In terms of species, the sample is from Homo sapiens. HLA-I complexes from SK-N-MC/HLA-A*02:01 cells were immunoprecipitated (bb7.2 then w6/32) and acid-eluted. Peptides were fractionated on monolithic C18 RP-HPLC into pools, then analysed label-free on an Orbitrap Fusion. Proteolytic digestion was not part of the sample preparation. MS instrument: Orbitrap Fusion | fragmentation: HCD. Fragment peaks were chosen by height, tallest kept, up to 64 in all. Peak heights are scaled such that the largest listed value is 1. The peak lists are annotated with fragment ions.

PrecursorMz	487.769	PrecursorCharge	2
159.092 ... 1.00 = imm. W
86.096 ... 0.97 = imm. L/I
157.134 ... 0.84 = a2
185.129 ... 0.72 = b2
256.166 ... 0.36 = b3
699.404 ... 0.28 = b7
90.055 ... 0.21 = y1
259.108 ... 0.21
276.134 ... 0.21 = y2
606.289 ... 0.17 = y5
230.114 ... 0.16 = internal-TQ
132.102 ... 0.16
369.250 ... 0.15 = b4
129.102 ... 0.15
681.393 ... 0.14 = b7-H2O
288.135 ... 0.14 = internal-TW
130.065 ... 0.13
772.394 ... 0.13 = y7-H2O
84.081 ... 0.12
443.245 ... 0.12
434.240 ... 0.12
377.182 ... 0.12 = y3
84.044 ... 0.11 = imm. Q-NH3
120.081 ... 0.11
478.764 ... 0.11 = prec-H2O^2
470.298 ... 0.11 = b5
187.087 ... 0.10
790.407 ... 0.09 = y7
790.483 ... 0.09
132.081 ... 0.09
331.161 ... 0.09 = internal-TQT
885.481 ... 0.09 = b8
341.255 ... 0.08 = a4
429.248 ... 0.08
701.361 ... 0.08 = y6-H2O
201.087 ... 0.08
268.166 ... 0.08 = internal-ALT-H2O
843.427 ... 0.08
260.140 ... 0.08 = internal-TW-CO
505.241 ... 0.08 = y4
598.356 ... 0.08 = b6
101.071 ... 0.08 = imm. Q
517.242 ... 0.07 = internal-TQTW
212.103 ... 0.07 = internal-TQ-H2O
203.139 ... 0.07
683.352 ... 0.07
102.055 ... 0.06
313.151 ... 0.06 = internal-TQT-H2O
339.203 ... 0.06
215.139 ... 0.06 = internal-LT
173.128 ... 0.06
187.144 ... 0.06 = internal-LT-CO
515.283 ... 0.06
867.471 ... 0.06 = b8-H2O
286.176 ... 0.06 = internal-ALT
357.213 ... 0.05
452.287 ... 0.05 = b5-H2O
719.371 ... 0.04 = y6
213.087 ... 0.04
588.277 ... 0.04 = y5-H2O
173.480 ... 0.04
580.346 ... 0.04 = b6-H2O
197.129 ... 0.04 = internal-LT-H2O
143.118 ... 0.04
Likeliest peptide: ALALTQTWA, firm
Chemical formula: C45H71N11O13
Intensity explained: 77%
Neutral mass: 973.523 Da
Stretches of unproven order: A1-L2